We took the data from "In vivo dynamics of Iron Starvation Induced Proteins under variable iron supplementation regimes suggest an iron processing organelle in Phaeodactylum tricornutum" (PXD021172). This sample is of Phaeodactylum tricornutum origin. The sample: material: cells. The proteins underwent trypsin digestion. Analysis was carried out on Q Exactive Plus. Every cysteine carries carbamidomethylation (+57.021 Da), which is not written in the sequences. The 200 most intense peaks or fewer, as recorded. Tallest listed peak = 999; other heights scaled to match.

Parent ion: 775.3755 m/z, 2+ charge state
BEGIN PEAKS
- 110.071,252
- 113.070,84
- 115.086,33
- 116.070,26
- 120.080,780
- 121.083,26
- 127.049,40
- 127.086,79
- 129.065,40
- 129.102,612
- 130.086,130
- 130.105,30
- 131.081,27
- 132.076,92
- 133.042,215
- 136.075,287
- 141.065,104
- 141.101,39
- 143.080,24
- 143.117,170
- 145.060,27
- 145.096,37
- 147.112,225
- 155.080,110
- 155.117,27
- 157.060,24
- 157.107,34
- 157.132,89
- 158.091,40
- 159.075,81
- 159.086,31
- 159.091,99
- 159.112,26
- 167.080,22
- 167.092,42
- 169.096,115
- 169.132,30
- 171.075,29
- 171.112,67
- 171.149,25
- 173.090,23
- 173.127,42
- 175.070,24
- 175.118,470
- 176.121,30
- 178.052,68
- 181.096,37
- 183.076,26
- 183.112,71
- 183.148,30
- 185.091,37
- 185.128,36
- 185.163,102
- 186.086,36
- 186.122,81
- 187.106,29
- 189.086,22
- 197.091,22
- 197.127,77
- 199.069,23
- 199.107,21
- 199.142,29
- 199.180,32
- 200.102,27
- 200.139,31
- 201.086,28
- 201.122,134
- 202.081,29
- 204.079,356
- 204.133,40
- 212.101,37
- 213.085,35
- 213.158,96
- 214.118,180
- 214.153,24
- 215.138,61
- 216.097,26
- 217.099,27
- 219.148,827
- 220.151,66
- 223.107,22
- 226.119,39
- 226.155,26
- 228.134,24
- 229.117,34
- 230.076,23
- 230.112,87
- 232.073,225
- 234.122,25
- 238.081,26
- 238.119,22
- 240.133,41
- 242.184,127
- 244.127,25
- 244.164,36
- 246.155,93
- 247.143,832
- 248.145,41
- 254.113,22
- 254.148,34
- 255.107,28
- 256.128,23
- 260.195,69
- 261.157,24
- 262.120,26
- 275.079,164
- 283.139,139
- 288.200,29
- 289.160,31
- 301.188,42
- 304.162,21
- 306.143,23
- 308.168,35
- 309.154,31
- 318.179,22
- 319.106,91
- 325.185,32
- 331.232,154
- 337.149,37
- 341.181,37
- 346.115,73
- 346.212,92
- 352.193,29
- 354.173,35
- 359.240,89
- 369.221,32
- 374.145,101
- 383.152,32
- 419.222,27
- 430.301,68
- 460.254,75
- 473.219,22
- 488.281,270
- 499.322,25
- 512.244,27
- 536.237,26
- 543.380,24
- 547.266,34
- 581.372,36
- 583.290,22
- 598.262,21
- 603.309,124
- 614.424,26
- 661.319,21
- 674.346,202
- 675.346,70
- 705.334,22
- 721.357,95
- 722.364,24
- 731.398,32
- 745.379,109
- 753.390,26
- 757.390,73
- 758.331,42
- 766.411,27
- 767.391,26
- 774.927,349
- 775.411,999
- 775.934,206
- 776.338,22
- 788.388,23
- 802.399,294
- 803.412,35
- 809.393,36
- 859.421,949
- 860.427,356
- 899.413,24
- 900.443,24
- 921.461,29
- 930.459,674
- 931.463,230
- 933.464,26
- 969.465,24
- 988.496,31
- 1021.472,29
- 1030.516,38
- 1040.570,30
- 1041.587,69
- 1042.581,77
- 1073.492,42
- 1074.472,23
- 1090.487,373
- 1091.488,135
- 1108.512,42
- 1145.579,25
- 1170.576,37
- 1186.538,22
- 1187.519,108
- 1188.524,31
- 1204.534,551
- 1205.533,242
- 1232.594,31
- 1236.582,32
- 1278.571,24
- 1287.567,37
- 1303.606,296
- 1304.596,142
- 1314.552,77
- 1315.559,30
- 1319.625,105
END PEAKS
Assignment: FVVNCAGGAADEIAR (confidence 99%)
Formula: C65H104N20O22S
Calculated monoisotopic mass: 1548.7355 Da
Precursor error: +0.6 ppm
Matched intensity: 53%
Bond coverage: 13 of 14
Source protein: Glycerol-3-phosphate dehydrogenase (PHATRDRAFT_38067, B7G4V0)
Location: 387-401
Protein's organism: Phaeodactylum tricornutum
Explained peaks: 175.118 (y1) | 246.155 (y2) | 359.240 (y3) | 488.281 (y4) | 603.309 (y5) | 674.346 (y6) | 745.379 (y7) | 802.399 (y8) | 859.421 (y9) | 930.459 (y10) | 1090.487 (y11) | 1204.534 (y12) | 1303.606 (y13) | 247.143 (b2) | 346.212 (b3) | 460.254 (b4) | 157.107 (y1-H2O) | 158.091 (y1-NH3) | 1186.538 (y12-H2O) | 1187.519 (y12-NH3) | 1287.567 (b13-NH3) | 219.148 (a2) | 115.086 (int. AA-CO) | 129.065 (int. AG) | 143.080 (int. AA) | 157.132 (int. IA-CO) | 171.149 (int. VV-CO) | 185.128 (int. IA) | 186.086 (int. AGG) | 186.122 (int. VN-CO) | 199.142 (int. VV) | 200.102 (int. GAA) | 204.079 (int. CA-CO) | 214.118 (int. VN) | 232.073 (int. CA) | 275.079 (int. NC) | 346.115 (int. NCA) | 374.145 (int. VNC) | 473.219 (int. VVNC) | 120.080 (F immonium) | 133.042 (C(cam) immonium) | 121.083 (F immonium isotope) | 176.121 (y1 isotope) | 220.151 (a2 isotope) | 248.145 (b2 isotope) | 675.346 (y6 isotope) | 860.427 (y9 isotope) | 931.463 (y10 isotope) | 1091.488 (y11 isotope) | 1188.524 (y12-NH3 isotope) | 1205.533 (y12 isotope)